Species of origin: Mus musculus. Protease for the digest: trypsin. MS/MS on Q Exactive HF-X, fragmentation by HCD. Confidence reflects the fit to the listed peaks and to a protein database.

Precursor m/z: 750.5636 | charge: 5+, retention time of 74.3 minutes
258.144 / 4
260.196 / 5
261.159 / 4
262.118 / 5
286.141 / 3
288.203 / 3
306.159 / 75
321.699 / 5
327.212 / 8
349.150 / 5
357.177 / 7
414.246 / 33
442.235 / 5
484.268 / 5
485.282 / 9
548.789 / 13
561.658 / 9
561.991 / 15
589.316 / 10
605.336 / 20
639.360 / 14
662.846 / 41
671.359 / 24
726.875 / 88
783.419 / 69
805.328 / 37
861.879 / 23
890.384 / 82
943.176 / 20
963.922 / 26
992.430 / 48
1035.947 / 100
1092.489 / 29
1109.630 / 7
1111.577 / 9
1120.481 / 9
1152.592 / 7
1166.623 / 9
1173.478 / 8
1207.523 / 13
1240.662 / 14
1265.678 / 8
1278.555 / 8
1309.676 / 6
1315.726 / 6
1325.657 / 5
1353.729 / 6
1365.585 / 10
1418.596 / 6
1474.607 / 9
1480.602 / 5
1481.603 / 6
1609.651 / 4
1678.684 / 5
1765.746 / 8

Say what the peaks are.
  258.144 int. EK
  262.118 int. GFG
  306.159 y2
  327.212 b3
  349.150 int. SGFG
  357.177 int. LDQ
  414.246 b4
  442.235 b12^3
  484.268 b9^2
  548.789 b10^2
  589.316 b16^3
  605.336 b11^2
  639.360 b6
  662.846 b12^2
  726.875 b13^2
  783.419 b14^2
  805.328 y14^2
  861.879 y15^2
  890.384 y16^2
  963.922 y17^2
  992.430 y18^2
  1035.947 y19^2
  1092.489 y20^2
  1120.481 y9
  1207.523 y10
  1278.555 y11
  1365.585 y12
  1480.602 y13
  1481.603 y13 iso1
  1609.651 y14

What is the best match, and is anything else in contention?
1) RGLSPQEKAELDQLLSGFGLEDSASSHKDMTDMR (near certain)

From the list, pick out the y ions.
y2, y9, y10, y11, y12, y13, y14, y15, y16, y17, y18, y19 and y20.

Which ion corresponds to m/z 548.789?
The identity of the m/z 548.789 peak is b10^2: the first 10 residues (RGLSPQEKAE), charge 2+.

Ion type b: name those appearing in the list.
b3, b4, b6, b9, b10, b11, b12, b13, b14 and b16.